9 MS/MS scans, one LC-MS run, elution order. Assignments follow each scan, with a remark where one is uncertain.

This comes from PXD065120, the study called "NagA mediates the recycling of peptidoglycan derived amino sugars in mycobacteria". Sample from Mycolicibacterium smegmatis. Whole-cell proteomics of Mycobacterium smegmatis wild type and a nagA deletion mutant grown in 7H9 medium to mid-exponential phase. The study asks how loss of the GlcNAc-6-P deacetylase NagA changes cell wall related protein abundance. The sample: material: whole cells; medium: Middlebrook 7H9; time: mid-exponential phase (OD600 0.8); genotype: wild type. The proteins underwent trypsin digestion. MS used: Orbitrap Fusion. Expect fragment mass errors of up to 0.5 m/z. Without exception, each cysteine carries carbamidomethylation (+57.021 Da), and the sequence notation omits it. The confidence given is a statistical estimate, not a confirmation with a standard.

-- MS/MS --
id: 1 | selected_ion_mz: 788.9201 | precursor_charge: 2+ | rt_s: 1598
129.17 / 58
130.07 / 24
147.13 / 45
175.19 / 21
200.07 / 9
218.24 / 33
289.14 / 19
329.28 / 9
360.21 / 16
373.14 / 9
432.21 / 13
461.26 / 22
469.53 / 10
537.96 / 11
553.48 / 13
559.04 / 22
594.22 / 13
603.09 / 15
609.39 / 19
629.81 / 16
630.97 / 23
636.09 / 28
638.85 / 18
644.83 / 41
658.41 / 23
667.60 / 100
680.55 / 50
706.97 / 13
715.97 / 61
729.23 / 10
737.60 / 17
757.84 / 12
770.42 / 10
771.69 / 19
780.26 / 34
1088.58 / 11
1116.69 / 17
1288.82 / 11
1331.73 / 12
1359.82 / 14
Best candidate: KDEPDRVYITAAAK (very strong, 99%)
Backbone bonds with an ion: 8 of 13
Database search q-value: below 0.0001
Protein match: Protein translocase subunit SecA 2 (secA2, A0QYG9)
Measured neutral mass: 1575.826 Da
Residues whose order the peaks leave open: K1-D2, P4-V7, Y8-I9
Ion assignments: 129.17: y1-H2O+, 147.13: y1+, 200.07: y2-H2O+, 218.24: y2+, 289.14: y3+, 360.21: y4+, 373.14: b3+, 461.26: y5+, 559.04: b9++, 603.09: y11++, 609.39: b10++, 644.83: b11++, 658.41: y12-H2O++, 667.60: y12++, 680.55: b12++, 715.97: b13++ or y13-H2O++, 737.60: y7+, 780.26: prec-H2O++, 1088.58: a9+, 1116.69: b9+, 1288.82: b11+, 1331.73: a12+, 1359.82: b12+

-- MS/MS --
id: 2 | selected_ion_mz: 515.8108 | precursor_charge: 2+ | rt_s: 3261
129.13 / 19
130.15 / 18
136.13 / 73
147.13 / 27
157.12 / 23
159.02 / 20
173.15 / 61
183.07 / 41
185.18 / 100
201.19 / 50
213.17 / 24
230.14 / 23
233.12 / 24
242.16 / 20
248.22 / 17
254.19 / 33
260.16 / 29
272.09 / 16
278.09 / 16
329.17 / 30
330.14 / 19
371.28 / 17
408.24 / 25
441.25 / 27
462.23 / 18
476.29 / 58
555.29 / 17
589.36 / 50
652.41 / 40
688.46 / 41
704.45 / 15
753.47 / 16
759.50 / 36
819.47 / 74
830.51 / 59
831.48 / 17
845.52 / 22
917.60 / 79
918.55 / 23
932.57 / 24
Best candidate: ISAAVISELK (very strong, 99%)
Backbone bonds with an ion: 8 of 9
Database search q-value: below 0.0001
Measured neutral mass: 1029.607 Da
Residues whose order the peaks leave open: S7-E8
Ion assignments: 129.13: y1-H2O+, 147.13: y1+, 173.15: a2+, 183.07: b2-H2O+, 201.19: b2+, 242.16: y2-H2O+, 254.19: b3-H2O+, 260.16: y2+, 272.09: b3+, 371.28: y3-H2O+ or y7-H2O++, 476.29: y4+, 555.29: b6+, 589.36: y5+, 688.46: y6+, 753.47: b8-H2O+, 759.50: y7+, 830.51: y8+, 831.48: y8+ 13C, 917.60: y9+, 918.55: y9+ 13C

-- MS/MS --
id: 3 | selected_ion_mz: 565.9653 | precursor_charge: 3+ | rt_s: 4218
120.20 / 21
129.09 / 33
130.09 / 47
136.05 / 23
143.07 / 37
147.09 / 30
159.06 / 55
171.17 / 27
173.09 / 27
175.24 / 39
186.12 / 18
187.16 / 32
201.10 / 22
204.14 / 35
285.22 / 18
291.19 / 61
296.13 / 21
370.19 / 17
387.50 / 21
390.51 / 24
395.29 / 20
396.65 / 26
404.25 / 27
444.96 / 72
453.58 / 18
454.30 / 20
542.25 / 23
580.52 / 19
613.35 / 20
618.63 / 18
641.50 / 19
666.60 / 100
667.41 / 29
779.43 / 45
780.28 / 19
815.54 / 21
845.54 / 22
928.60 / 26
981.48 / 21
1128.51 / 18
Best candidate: VAGGLGLFSDPDLAAHR (strong, 90%)
Backbone bonds with an ion: 7 of 16
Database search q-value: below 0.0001
Protein match: Dihydrodipicolinate synthase family protein (MSMEI_4064, I7G4H7)
Measured neutral mass: 1694.874 Da
Residues whose order the peaks leave open: V1-A2, L5-L7, S9-D10, P11-L13, A14-H16
Ion assignments: 120.20: imm. F, 143.07: a2+, 171.17: b2+, 175.24: y1+, 285.22: b4+, 390.51: y7++, 454.30: y4+, 779.43: y7+, 780.28: y7+ 13C, 981.48: y9+, 1128.51: y10+

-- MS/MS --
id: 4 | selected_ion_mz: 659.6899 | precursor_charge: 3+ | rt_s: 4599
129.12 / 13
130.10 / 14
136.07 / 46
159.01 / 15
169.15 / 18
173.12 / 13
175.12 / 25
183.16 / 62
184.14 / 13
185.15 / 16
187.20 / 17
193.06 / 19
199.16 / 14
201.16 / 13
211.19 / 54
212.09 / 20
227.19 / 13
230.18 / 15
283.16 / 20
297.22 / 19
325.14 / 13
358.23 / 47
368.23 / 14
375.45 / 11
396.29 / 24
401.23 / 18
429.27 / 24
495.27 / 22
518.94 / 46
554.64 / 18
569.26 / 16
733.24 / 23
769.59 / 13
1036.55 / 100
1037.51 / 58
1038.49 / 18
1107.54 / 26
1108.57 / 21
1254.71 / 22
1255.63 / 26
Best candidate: AGTIAVPLFAPELQGHAER (very strong, 99%)
Backbone bonds with an ion: 7 of 18
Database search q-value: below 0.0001
Protein match: Acyl-AMP synthetase (MSMEI_3384, I7G1Y7)
Measured neutral mass: 1976.048 Da
Residues whose order the peaks leave open: A1-G2, I4-L8, P11-Q14, G15-E18
Ion assignments: 129.12: b2+, 175.12: y1+, 230.18: b3+, 325.14: b4-H2O+, 358.23: y3-NH3+, 396.29: b5-H2O+, 495.27: b6-H2O+ or y4-NH3+, 518.94: y9++, 554.64: y10++, 569.26: y5+, 733.24: y13++ or b15++, 1036.55: y9+, 1037.51: y9+ 13C, 1107.54: y10+, 1108.57: y10+ 13C, 1254.71: y11+

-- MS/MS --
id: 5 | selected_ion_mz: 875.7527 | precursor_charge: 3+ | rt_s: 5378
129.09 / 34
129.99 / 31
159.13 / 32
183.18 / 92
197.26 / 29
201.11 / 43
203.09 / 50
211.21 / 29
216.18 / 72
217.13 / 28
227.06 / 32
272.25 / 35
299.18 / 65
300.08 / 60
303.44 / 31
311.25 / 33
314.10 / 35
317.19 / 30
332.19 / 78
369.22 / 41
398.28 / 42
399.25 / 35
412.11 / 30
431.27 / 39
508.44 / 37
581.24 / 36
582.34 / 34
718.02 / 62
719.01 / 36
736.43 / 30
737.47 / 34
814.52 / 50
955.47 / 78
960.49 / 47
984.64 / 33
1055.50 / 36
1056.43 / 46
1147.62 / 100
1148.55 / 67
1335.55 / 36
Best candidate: MAEVMEAQDGLYTLLLEHPDGHR (strong, 90%)
Backbone bonds with an ion: 6 of 22
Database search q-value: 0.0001
Measured neutral mass: 2624.236 Da
Residues whose order the peaks leave open: M1-A2, M5-L15, L16-H18, P19-D20, G21-R23
Ion assignments: 203.09: b2+, 314.10: b3-H2O+, 332.19: b3+, 369.22: y3+, 431.27: b4+, 581.24: y5+, 960.49: y8+, 1147.62: y20++

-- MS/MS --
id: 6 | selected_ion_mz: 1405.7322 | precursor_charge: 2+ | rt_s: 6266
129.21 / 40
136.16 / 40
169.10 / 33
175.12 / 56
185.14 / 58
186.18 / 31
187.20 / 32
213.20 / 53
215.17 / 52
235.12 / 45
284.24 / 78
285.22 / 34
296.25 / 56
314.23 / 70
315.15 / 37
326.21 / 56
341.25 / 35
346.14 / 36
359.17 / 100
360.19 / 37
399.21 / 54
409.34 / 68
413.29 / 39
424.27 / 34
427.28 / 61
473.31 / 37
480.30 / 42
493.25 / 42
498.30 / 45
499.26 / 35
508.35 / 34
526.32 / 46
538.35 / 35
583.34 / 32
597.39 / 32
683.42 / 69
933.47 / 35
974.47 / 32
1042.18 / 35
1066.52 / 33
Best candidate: VLTLVIAPHTEDLVEDSIEAANFASR (strong, 90%)
Backbone bonds with an ion: 6 of 25
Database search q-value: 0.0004
Protein match: Oxppcycle protein OpcA (opcA, I7G8F6)
Measured neutral mass: 2809.450 Da
Residues whose order the peaks leave open: V1-L2, I6-N22, F23-S25
Ion assignments: 175.12: y1+, 185.14: a2+, 213.20: b2+, 296.25: b3-H2O+, 314.23: b3+, 427.28: b4+, 480.30: y4+, 508.35: b5-H2O+, 526.32: b5+

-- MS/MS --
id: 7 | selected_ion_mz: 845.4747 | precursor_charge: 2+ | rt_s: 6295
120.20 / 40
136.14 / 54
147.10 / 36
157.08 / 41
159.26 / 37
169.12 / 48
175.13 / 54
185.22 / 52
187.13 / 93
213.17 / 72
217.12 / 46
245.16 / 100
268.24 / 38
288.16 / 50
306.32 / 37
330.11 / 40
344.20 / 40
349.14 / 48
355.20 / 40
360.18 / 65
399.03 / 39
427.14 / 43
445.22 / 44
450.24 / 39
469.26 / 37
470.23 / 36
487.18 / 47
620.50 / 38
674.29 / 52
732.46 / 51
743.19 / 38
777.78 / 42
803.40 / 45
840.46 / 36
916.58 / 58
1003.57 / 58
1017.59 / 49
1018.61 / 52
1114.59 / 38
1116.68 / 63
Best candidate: TLDPFVTLAAAAAVTTK (very strong, 99%)
Backbone bonds with an ion: 9 of 16
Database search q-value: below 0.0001
Measured neutral mass: 1688.935 Da
Residues whose order the peaks leave open: T1-D3, A10-V14
Ion assignments: 120.20: imm. F, 147.10: y1+, 187.13: a2+, 330.11: b3+, 349.14: y3+, 427.14: b4+, 732.46: y8+, 803.40: y9+, 916.58: y10+, 1017.59: y11+, 1116.68: y12+

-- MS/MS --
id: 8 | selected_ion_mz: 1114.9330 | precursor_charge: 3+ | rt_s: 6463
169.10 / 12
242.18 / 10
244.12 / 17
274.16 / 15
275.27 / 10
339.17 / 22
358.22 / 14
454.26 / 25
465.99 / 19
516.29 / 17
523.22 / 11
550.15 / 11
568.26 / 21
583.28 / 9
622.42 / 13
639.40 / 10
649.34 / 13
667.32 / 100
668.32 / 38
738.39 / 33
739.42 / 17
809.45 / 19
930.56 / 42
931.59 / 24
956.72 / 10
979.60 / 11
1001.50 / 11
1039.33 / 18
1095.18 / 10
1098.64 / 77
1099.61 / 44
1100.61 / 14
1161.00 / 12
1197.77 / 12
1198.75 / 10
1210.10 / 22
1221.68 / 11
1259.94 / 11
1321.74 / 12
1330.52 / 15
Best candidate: QVGADNVAAVVIEPVHGEGGFVVPAPGFLGALQK (strong, 90%)
Backbone bonds with an ion: 7 of 33
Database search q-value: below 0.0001
Protein match: 4-aminobutyrate aminotransferase (gabT, I7FWM6)
Measured neutral mass: 3341.777 Da
Residues whose order the peaks leave open: Q1-V7, A8-V10, V11-V22, P26-L29, G30-K34
Ion assignments: 339.17: b4-NH3+, 454.26: b5-NH3+, 465.99: y9++, 516.29: y5+, 550.15: y11++, 568.26: b6-NH3+, 667.32: b7-NH3+, 668.32: b7-NH3+ 13C, 738.39: b8-NH3+, 739.42: b8-NH3+ 13C, 809.45: b9-NH3+, 930.56: y9+, 931.59: y9+ 13C, 1001.50: y10+, 1039.33: y21++ or y32+++, 1098.64: y11+, 1099.61: y11+ 13C, 1197.77: y12+, 1198.75: y12+ 13C, 1210.10: y24++, 1330.52: y27++

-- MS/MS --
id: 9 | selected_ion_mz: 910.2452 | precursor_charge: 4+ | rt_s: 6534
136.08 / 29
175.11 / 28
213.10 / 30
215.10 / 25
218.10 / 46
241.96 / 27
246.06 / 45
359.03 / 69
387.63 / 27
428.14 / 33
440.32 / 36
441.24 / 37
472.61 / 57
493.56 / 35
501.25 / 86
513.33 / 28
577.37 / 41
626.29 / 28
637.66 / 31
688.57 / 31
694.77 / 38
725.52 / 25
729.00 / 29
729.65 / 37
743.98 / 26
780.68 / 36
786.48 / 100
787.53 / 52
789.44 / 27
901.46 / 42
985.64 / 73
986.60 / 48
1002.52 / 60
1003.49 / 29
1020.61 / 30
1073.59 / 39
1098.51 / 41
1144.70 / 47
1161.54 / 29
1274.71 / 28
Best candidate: FAADAVAAGAVAVLTDPSGADLLAGTLDVPVLVHPAPR (weak, 60%)
Measured neutral mass: 3636.952 Da
Ion assignments: 175.11: y1+, 440.32: y4+, 493.56: y9++, 577.37: y5+, 789.44: y7+, 985.64: y9+, 986.60: y9+ 13C, 1098.51: y22++